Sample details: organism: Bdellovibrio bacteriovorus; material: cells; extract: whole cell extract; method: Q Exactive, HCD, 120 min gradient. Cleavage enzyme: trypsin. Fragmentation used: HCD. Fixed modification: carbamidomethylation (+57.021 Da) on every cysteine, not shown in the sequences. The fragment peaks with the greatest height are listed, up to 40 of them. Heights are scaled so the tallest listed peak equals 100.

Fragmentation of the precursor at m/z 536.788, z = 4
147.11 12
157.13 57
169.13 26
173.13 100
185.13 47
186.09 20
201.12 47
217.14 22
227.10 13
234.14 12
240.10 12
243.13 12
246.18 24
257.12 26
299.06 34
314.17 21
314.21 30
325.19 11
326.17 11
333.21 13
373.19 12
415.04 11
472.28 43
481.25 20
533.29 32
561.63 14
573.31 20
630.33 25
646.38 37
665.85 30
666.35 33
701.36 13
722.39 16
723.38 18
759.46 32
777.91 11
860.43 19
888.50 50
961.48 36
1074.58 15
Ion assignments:
  147.11 y(1) +K
  246.18 y(2) +V
  472.28 y(4) +PE
  723.38 y(6) +NH
  860.43 y(7) +H
  961.48 y(8) +T
  481.25 y(8)^2
  630.33 y(11)^2 +NAI
  665.85 y(12)^2 +A
  722.39 y(13)^2 +I
  201.12 b(2) +TV
  314.21 b(3) +L
  573.31 b(5) +MQ
  701.36 b(6) +Q
  777.91 y(14)-NH3^2
  173.13 a(2)
  186.09 int AN
  227.10 int PE
  257.12 int QQ
  326.17 int PEV
  373.19 int LMQ
  666.35 y(12)^2 isotope
First choice: TVLMQQIANAITHNHPEVK
Estimated confidence: 99%
Modifications: none
Elemental formula: C93H154N28O28S
Calculated mass: 2143.1208 Da
Share of listed intensity explained: 56%
Bonds covered: 12 of 18
Organism: Bdellovibrio bacteriovorus
Residues whose order the peaks leave open: T1-V2, M4-Q5, N9-I11, N14-H15, P16-E17
Probable co-eluting peptide: ALELLAEVSK, charge 2, m/z 536.82; its peaks: b(2) 185.13, y(2) 234.14, b(3) 314.17, y(3) 333.21, y(5) 533.29, y(6) 646.38, y(7) 759.46, y(8) 888.50